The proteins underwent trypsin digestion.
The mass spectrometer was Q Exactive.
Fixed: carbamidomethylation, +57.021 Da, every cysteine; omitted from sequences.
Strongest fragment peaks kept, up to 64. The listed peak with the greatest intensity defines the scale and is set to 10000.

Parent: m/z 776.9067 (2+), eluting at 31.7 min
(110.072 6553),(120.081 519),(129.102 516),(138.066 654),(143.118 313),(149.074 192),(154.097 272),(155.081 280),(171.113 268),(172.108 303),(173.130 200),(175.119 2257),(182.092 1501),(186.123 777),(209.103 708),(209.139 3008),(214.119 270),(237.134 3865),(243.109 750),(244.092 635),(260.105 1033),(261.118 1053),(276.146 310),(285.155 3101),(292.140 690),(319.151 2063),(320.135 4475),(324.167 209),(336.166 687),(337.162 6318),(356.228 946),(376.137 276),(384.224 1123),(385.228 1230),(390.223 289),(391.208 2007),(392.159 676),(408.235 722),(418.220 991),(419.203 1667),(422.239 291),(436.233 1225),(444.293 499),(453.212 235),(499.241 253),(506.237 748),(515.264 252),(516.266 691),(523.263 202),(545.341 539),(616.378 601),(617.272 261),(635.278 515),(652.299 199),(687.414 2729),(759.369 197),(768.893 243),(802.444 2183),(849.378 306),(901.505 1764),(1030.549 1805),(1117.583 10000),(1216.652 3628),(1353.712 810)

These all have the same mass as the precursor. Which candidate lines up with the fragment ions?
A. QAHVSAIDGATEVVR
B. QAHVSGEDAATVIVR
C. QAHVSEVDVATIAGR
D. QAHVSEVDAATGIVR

(D)

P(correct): 99%
Fragment matches: 175.119 -> y1, 444.293 -> y4, 545.341 -> y5, 616.378 -> y6, 687.414 -> y7, 802.444 -> y8, 901.505 -> y9, 1030.549 -> y10, 1117.583 -> y11, 1216.652 -> y12, 1353.712 -> y13, 337.162 -> b3, 436.233 -> b4, 523.263 -> b5, 652.299 -> b6, 182.092 -> b2-H2O, 319.151 -> b3-H2O, 320.135 -> b3-NH3, 418.220 -> b4-H2O, 419.203 -> b4-NH3, 506.237 -> b5-NH3, 635.278 -> b6-NH3, 849.378 -> b8-NH3, 172.108 -> a2, 408.235 -> a4, 143.118 -> int(GI-CO), 171.113 -> int(GI), 209.103 -> int(AH), 209.139 -> int(HV-CO), 237.134 -> int(HV), 324.167 -> int(HVS), 453.212 -> int(HVSE), 110.072 -> H immonium